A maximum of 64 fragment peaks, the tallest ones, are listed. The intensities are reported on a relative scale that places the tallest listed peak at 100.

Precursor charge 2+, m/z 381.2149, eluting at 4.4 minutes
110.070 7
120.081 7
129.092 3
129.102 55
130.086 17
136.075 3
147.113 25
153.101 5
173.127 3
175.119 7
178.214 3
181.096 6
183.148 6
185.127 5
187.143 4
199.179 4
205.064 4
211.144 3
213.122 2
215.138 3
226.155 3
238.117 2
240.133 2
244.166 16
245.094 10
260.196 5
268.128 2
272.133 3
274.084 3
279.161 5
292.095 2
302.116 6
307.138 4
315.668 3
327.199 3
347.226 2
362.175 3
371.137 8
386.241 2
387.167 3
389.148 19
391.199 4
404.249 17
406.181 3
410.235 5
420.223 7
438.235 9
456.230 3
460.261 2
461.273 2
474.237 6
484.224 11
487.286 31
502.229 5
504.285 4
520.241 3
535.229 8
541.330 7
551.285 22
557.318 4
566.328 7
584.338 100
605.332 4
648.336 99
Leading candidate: LPM(ox)GSIK
Chance of being right: 99%
Lower-ranked matches: none found
Mass error: -0.1 ppm
Bond coverage: 6 of 6
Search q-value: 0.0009
Precursor neutral mass: 760.415 Da
What each peak is:
584.338: y6-64
648.336: y6
129.102: y1-18
487.286: y5-64
147.113: y1
551.285: y5
389.148: int(PM(ox)GS)
130.086: y1-17
404.249: y4
484.224: b5-18
438.235: b5-64
302.116: int(PM(ox)G)
183.148: a2
474.237: a5
502.229: b5
260.196: y2
315.668: y6-18^2+
211.144: b2
274.084: int(M(ox)GS-18)
347.226: y3
386.241: y4-18
292.095: int(M(ox)GS)

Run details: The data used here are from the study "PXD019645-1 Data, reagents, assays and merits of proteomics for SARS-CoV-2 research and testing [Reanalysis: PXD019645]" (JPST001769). The protease used was trypsin. Acquisition was done on Orbitrap Fusion Lumos.